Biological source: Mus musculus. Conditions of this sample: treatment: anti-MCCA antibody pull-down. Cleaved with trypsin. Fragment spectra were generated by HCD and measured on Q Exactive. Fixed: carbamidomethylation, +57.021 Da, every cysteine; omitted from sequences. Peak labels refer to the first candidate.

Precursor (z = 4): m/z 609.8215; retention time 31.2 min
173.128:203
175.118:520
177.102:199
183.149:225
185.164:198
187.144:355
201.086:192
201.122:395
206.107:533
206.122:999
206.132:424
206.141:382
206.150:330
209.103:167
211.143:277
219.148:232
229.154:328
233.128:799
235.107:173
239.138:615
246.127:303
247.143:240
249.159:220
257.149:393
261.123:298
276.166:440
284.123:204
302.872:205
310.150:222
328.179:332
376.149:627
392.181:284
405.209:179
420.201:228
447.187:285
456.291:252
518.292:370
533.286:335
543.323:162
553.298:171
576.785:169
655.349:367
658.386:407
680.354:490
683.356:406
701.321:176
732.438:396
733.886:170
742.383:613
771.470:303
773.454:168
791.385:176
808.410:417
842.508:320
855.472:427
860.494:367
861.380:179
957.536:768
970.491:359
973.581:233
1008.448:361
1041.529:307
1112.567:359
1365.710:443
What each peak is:
* 175.118 = y1
* 276.166 = y2
* 405.209 = y3
* 518.292 = y4
* 655.349 = y5
* 328.179 = y5^2
* 742.383 = y6
* 855.472 = y7
* 1041.529 = y9
* 1112.567 = y10
* 1365.710 = y13
* 683.356 = y13^2
* 970.491 = b8
* 733.886 = b14^2
* 310.150 = int(AHT)
* 392.181 = int(LYD)
Hits: {"[Carbamyl]-LTLYDIAHTPGVAADLSHIETR": "more likely than not"}
Measured neutral mass: 2435.257 Da